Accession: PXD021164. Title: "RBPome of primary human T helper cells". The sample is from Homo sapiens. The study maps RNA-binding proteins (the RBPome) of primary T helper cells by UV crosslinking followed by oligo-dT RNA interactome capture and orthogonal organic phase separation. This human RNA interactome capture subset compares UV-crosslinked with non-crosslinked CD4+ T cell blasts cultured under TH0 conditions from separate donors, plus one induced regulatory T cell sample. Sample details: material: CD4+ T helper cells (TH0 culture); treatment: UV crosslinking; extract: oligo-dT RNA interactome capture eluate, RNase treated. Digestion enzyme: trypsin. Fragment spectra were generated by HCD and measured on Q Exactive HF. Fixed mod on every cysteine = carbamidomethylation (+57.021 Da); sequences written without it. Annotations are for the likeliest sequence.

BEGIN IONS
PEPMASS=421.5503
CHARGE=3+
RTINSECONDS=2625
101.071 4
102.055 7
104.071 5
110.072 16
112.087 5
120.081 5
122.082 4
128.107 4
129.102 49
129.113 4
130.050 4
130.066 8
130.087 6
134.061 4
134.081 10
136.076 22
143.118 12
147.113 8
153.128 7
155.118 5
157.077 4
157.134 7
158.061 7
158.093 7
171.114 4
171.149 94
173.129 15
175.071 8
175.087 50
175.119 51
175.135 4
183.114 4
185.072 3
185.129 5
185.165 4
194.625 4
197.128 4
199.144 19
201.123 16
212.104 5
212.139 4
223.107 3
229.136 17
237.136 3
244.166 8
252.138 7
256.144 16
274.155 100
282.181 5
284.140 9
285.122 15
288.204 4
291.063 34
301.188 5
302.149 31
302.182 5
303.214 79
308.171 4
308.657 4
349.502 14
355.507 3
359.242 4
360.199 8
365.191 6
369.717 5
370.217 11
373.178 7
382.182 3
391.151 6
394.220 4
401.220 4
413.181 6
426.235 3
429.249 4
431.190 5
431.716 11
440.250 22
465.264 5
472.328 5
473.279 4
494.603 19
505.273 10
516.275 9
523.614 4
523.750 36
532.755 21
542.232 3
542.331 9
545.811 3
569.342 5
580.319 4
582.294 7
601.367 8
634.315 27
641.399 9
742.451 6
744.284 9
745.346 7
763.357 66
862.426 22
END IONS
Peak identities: 175.12: y1, 303.21: y2, 505.27: y4, 634.32: y5, 763.36: y6, 382.18: y6^2, 862.43: y7, 431.72: y7^2, 532.76: y8^2, 355.51: y8^3, 199.14: b2, 401.22: b3, 158.09: y1-17, 308.66: y5-18^2, 745.35: y6-18, 373.18: y6-18^2, 523.75: y8-18^2, 171.15: a2, 413.18: W[+15.9949]VE-18 internal, 431.19: W[+15.9949]VE internal, 102.06: imm E, 112.09: imm R-17, 129.11: imm R
Call: VVW[+15.9949]VEESDKR, 90%
PTMs: oxidation on W3; Precursor error: -0.9 ppm; Share of listed intensity explained: 39%; Cleavages seen: 7 of 9; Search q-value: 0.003; Taxon: Homo sapiens; Observed mass: 1261.629 Da